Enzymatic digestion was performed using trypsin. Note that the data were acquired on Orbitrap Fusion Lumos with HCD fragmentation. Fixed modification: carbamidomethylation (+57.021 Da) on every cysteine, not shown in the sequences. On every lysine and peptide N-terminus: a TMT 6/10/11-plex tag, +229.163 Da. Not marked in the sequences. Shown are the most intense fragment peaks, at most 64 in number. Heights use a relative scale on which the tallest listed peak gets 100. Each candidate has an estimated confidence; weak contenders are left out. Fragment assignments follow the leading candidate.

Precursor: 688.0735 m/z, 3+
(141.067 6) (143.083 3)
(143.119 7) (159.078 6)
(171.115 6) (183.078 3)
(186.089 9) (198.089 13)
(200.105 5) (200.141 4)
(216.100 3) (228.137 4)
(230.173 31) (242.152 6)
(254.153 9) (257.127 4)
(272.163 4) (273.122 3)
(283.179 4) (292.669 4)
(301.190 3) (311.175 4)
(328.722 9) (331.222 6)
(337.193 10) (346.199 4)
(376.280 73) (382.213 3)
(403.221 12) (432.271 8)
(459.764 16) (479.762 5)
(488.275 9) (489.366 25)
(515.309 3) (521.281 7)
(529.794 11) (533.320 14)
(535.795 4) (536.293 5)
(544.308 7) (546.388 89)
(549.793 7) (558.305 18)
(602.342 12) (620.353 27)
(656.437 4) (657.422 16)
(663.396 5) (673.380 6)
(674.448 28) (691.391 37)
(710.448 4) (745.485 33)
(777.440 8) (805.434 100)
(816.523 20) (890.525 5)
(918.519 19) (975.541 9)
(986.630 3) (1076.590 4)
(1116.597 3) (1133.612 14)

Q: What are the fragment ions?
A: y1 +K (376.280), y2 +L (489.366), y3 +G (546.388), y4 +Q (674.448), y5 +A (745.485), y6 +A (816.523), y8 +GL (986.630), b1 +T (331.222), b2 +T (432.271), b3 +T (533.320), b4 +S (620.353), b5 +A (691.391), b6 +N (805.434), b7 +I (918.519), b8 +G (975.541), b9 +T (1076.590), b10 +G (1133.612), y4-H2O (656.437), y4-NH3 (657.422), b3-H2O (515.309), b4-H2O (602.342), b5-H2O (673.380), a5 (663.396), a6 (777.440), a7 (890.525), int SA-H2O (141.067), int AA (143.083), int IG-CO (143.119), int SA (159.078), int IG (171.115), int AN (186.089), int GTG-H2O (198.089), int AQ (200.105), int NI-CO (200.141), int GTG (216.100), int NI (228.137), int GLA (242.152), int IGT-H2O (254.153), int AQG (257.127), int IGT (272.163), int SAN (273.122), whole tag (230.173)

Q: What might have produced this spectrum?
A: {"TTTSANIGTGLAAQGLK": "99%"}

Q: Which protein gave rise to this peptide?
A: Septum site-determining protein MinD (Dhaf_4346, B8FUT1), residues 17 to 33.

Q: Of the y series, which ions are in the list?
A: y1, y2, y3, y4, y5, y6 and y8.

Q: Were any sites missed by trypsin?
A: No.